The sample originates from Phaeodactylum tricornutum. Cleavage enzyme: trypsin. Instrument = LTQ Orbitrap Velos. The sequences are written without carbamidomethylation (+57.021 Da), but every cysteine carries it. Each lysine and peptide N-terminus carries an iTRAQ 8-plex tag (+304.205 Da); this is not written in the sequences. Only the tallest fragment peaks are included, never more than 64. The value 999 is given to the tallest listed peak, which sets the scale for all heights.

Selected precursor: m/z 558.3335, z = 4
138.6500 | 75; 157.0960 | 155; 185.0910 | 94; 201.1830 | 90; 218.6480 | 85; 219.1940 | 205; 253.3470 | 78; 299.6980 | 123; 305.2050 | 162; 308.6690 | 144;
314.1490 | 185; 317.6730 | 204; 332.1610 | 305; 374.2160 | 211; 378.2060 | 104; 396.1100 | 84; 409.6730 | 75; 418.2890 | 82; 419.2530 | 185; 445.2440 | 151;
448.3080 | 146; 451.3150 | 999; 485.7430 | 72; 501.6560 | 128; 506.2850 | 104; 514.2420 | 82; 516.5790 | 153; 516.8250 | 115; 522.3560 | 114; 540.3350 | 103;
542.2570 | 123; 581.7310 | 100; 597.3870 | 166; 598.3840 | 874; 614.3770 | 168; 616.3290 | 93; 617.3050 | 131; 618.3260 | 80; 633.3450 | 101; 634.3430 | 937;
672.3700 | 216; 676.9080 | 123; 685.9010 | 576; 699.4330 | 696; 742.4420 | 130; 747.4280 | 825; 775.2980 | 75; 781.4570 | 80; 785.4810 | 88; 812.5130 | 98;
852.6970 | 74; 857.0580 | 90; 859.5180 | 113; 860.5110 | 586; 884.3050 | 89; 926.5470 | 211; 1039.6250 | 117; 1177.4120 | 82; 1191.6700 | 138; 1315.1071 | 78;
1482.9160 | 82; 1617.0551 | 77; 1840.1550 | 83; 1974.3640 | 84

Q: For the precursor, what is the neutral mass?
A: Multiplying (m/z − 1.00728) by 4 gives a neutral mass of 2229.305 Da.

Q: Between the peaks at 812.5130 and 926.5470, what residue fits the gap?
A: The gap equals 114.0340 and corresponds to asparagine (N), which has a residue mass of 114.0429.

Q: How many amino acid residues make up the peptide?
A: 14 residues long.

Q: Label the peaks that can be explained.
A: PS-CO internal 157.0960 | PS internal 185.0910 | y2++ 299.6980 | PSF-H2O internal 314.1490 | PSF internal 332.1610 | b1+ 419.2530 | LPSF internal 445.2440 | y1+ 451.3150 | b2+ 506.2850 | y2+ 598.3840 | b3-H2O+ 616.3290 | b3+ 634.3430 | PSFLNL internal 672.3700 | y9++ 685.9010 | y3+ 699.4330 | y10++ 742.4420 | b4+ 747.4280 | y4+ 812.5130 | b5+ 860.5110 | y5+ 926.5470 | b8+ 1191.6700

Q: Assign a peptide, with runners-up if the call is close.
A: NSQILPSFLNLTFK
How sure: 0.99

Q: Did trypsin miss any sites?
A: The peptide contains none.

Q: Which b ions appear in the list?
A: b1, b2, b3, b4, b5 and b8.

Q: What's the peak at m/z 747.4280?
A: m/z 747.4280 represents b4+, namely the first 4 residues (NSQI), charge 1+.

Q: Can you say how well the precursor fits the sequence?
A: Since the calculated m/z is 558.3318, the error works out to +3.0 ppm.